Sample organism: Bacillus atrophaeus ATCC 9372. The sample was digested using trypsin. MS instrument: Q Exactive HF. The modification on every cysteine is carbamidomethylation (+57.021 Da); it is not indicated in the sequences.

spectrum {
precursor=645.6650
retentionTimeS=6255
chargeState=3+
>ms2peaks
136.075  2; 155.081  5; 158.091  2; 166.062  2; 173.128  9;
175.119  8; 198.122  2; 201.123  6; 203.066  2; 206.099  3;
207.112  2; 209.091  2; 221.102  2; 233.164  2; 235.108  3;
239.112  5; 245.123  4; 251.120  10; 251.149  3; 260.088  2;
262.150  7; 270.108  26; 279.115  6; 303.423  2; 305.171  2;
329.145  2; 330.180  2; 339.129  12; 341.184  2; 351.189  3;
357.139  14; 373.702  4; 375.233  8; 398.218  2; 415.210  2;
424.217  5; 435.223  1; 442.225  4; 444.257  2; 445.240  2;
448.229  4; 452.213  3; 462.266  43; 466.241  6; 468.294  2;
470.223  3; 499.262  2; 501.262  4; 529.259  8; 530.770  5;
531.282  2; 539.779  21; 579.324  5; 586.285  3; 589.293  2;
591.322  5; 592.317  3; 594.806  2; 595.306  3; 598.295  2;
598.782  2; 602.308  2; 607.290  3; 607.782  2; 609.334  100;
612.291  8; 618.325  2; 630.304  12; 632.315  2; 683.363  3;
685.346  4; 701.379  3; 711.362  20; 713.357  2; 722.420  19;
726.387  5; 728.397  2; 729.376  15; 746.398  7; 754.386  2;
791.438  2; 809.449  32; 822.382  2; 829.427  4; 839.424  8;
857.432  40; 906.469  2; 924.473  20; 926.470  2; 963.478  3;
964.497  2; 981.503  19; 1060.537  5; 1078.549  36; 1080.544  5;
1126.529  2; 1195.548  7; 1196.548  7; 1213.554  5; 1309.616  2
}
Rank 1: MFIHTVQPGDSLFSISR (confident, 99%)
Theoretical neutral mass: 1933.9720 Da; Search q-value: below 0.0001; Observed mass: 1933.973 Da; Stretches of unproven order: M1-F2, I3-H4
Peak labels:
mz,ion
609.334,y5
462.266,y4
857.432,b7
1078.549,y10
809.449,y7
270.108,int PGD
539.779,y10(2+)
711.362,b6-H2O
924.473,y8
722.420,y6
981.503,y9
729.376,b6
357.139,int PGDS
630.304,b5
251.120,a2
173.128,int TV-CO
175.119,y1
375.233,y3
839.424,b7-H2O
612.291,b5-H2O
529.259,b4
1196.548,b11-NH3
1195.548,b11-H2O
262.150,y2
466.241,int HTVQ
201.123,int TV
279.115,b2
239.112,int HT
1213.554,b11
155.081,int PG
530.770,y10-H2O(2+)
1060.537,y10-H2O
591.322,y5-H2O
245.123,y2-NH3
501.262,a4
470.223,int PGDSL
251.149,int IH
701.379,a6
607.290,b11(2+)
235.108,int FS
1126.529,b10
602.308,a5
398.218,int FIH
444.257,y4-H2O
305.171,y5(2+)
260.088,int GDS
906.469,y8-H2O
1309.616,b12-NH3
499.262,int FIHT
445.240,y4-NH3
207.112,int FS-CO
203.066,int DS
221.102,int HT-H2O
791.438,y7-H2O
158.091,y1-NH3
594.806,y11-H2O(2+)
435.223,int SLFS